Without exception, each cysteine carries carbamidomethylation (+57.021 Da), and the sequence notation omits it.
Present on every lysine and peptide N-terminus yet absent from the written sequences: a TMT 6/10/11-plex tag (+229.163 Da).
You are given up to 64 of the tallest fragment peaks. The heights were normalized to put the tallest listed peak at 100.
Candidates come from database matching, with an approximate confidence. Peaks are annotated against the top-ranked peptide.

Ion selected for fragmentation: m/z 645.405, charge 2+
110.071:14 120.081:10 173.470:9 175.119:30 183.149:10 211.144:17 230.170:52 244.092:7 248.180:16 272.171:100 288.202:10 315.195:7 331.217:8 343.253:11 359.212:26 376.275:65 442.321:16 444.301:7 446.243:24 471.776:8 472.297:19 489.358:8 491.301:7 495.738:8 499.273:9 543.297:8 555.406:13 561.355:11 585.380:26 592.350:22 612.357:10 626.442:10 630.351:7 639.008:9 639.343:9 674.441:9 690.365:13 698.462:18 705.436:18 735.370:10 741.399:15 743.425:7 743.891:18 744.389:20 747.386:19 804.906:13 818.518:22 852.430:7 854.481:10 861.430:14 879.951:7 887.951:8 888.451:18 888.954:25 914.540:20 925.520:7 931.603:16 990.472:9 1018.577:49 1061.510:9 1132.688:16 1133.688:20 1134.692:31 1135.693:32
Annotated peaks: 376.275 [y1 +K]; 491.301 [y2 +D]; 592.350 [y3 +T]; 705.436 [y4 +I]; 818.518 [y5 +L]; 931.603 [y6 +I]; 359.212 [b1 +E]; 472.297 [b2 +I]; 585.380 [b3 +L]; 698.462 [b4 +I]; 914.540 [b6 +TD]; 331.217 [a1]; 444.301 [a2]; 230.170 [whole tag]
Interpretation: EILITDK
Probability correct: 0.99
Lower-ranked matches: -
Mods: only the fixed ones
Elemental formula: C53[13C]8H106N10[15N]2O17
Matched intensity: 30%
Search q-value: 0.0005
Protein match: Putative lipid-binding protein (CTHT_0056130, G0SC68)
Residues: 638-644
Organism: Chaetomium thermophilum
Neutral mass: 1288.795 Da
Order not fixed by the main ion series: none
Likely also present: SEPFGNEALELANRR [z=3] - 175.119 [y1]; 446.243 [b2]; 543.297 [b3]; 690.365 [b4]; 747.386 [b5]; 861.430 [b6]; 990.472 [b7]; 1061.510 [b8]

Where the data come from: Organism of origin: Thermochaetoides thermophila. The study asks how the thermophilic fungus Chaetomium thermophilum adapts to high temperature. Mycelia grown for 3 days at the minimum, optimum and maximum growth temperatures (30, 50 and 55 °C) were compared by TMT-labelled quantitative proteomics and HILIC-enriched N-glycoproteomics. The sample: strain: CGMCC 3.17990; material: mycelium; medium: CCM medium; time: 3 days growth; temperature: 30, 50 and 55 °C mixed in one TMT set; fraction: 16. Enzymatic digestion was performed using trypsin. Recorded with HCD fragmentation (instrument: Q Exactive Plus).